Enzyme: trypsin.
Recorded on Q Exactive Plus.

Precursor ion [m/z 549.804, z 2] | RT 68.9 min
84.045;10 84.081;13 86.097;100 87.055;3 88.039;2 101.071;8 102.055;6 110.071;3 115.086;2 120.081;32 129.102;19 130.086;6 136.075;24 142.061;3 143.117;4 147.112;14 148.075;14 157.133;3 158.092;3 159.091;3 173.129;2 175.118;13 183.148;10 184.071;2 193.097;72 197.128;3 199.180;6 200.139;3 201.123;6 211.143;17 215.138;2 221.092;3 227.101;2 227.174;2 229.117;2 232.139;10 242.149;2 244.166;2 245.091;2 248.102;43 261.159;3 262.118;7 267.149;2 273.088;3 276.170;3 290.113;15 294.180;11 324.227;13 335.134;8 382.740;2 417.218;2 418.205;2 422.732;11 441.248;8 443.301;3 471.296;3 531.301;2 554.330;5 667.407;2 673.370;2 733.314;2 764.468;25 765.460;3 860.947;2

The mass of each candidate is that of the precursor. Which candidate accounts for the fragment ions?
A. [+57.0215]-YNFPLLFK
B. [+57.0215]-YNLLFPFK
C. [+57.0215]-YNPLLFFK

Answer: C
The matched b and y ions number 6 for A, 6 for B and 8 for C.

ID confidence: 90%
Peak identities:
  147.112 y1 +K
  294.180 y2 +F
  441.248 y3 +F
  554.330 y4 +L
  764.468 y6 +PL
  382.740 y6^2
  221.092 b1 +[+57.0215]-Y
  335.134 b2 +N
  129.102 y1-H2O
  130.086 y1-NH3
  276.170 y2-H2O
  193.097 a1
  183.148 int PL-CO
  199.180 int LL-CO
  211.143 int PL
  227.174 int LL
  261.159 int LF
  324.227 int PLL
  471.296 int PLLF
  84.081 imm. K-NH3
  86.097 imm. L/I
  87.055 imm. N
  120.081 imm. F
  136.075 imm. Y